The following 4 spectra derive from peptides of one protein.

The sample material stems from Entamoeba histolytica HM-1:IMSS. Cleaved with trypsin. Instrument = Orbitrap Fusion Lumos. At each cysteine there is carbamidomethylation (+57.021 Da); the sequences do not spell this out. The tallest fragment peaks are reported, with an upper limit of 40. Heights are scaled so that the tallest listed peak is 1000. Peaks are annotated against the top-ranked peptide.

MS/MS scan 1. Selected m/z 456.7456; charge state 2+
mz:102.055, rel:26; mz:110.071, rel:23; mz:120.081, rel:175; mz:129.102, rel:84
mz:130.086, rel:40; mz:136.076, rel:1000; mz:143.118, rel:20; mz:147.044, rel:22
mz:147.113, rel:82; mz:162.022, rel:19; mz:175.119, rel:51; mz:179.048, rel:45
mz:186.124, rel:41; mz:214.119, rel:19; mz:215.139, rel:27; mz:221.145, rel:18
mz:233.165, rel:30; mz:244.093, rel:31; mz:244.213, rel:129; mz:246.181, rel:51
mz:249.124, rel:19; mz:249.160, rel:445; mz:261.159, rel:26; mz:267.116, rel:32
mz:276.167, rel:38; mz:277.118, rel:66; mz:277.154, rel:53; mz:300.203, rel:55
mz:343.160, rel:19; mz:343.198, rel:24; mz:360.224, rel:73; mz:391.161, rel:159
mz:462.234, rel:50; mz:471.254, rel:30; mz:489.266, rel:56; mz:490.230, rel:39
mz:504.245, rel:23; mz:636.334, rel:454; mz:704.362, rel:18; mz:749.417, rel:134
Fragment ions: 147.113 y1 +K; 246.181 y2 +V; 360.224 y3 +N; 489.266 y4 +E; 636.334 y5 +F; 749.417 y6 +L; 277.154 b2 +YL; 129.102 y1-H2O; 130.086 y1-NH3; 343.198 y3-NH3; 471.254 y4-H2O; 249.160 a2; 186.124 int(NV-CO); 214.119 int(NV); 233.165 int(LF-CO); 244.093 int(EN); 249.124 int(FE-CO); 261.159 int(LF); 277.118 int(FE); 343.160 int(ENV); 391.161 int(FEN); 490.230 int(FENV); 504.245 int(LFEN); 102.055 imm E; 120.081 imm F; 136.076 imm Y
Potential peptides:
1. YLFENVK (99%)

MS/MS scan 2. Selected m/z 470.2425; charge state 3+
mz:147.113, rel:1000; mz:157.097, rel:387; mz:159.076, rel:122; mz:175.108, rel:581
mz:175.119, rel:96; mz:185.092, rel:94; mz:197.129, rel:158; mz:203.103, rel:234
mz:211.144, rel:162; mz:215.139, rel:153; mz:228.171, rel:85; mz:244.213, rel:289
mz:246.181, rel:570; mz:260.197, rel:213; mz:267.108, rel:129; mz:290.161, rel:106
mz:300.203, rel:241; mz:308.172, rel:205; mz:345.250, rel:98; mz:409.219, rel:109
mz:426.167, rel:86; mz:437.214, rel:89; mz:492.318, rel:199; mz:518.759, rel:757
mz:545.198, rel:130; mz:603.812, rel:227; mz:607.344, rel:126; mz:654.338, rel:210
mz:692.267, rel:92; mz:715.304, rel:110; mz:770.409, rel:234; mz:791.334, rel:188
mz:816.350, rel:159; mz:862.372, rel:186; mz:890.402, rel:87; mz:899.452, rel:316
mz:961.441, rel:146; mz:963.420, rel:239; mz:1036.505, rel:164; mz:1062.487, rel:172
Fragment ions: 147.113 y1 +K; 246.181 y2 +V; 345.250 y3 +V; 492.318 y4 +F; 607.344 y5 +D; 770.409 y6 +Y; 899.452 y7 +E; 1036.505 y8 +H; 518.759 y8 2+; 603.812 y10 2+ +GI; 654.338 y11 2+ +T; 203.103 b2 +TT; 228.171 y2-H2O; 185.092 b2-H2O; 175.108 a2; 159.076 int(TG); 267.108 int(HE); 308.172 int(GIH); 409.219 int(TGIH); 426.167 int(YDF); 437.214 int(GIHE); 545.198 int(HEYD)
Potential peptides:
1. TTGIHEYDFVVK (99%)

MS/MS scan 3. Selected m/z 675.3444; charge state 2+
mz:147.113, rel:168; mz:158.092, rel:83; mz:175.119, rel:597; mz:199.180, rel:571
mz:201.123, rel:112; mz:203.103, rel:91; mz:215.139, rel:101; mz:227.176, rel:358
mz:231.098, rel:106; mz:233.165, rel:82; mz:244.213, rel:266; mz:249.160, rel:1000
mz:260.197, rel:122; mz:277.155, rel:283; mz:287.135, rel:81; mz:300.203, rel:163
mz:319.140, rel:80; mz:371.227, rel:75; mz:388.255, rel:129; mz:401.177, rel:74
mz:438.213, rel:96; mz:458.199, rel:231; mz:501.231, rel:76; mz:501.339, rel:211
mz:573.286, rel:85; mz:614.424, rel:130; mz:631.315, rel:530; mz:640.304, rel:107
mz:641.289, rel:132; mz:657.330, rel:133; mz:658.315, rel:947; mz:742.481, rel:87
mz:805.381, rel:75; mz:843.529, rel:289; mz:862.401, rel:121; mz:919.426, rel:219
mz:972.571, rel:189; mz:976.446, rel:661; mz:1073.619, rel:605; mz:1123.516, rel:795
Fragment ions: 175.119 y1 +R; 658.315 y5; 805.381 y6 +F; 862.401 y7 +G; 919.426 y8 +G; 976.446 y9 +G; 1123.516 y10 +F; 227.176 b2 +IL; 158.092 y1-NH3; 287.135 y2-NH3; 640.304 y5-H2O; 641.289 y5-NH3; 199.180 a2; 319.140 int(FGGG)
Potential peptides:
1. ILFGGGFPEQER (99%)
Further peaks fit a co-eluting peptide: YLTETQILQIK [z=2] - 147.113 y1; 260.197 y2; 277.155 b2; 388.255 y3; 501.339 y4; 614.424 y5; 742.481 y6; 843.529 y7; 972.571 y8; 1073.619 y9

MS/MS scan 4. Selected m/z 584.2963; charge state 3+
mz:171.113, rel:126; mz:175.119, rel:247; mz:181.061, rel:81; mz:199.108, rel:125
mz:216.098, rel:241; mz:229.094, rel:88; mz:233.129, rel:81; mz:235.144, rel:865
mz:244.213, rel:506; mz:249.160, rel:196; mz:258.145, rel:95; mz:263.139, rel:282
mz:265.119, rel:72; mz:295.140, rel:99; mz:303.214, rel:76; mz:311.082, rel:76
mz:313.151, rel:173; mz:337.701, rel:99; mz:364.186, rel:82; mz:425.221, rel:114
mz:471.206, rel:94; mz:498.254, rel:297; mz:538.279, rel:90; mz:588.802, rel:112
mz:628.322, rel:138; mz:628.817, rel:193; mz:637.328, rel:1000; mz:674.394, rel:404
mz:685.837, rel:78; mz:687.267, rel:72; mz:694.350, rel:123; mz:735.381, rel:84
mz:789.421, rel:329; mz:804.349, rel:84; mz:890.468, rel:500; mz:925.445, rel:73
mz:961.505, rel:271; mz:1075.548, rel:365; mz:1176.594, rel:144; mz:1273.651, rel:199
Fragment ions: 175.119 y1 +R; 303.214 y2 +K; 674.394 y6; 337.701 y6 2+; 789.421 y7 +D; 890.468 y8 +T; 961.505 y9 +A; 1075.548 y10 +N; 538.279 y10 2+; 1176.594 y11 +T; 588.802 y11 2+; 1273.651 y12 +P; 637.328 y12 2+; 694.350 y13 2+ +N; 263.139 b2 +VY; 364.186 b3 +T; 628.322 y12-H2O 2+; 628.817 y12-NH3 2+; 685.837 y13-NH3 2+; 235.144 a2; 171.113 int(PT-CO); 199.108 int(PT); 216.098 int(TN); 265.119 int(YT); 295.140 int(TNP-H2O); 313.151 int(TNP)
Potential peptides:
1. VYTNPTNATDGSNIKR (99%)

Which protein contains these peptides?
G protein alpha subunit, putative (EHI_140350, C4M483).

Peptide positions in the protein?
ILFGGGFPEQER (45-56), YLFENVK (139-145), TTGIHEYDFVVK (166-177), VYTNPTNATDGSNIKR (320-335).

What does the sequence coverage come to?
They cover 47 of 358 residues (13%).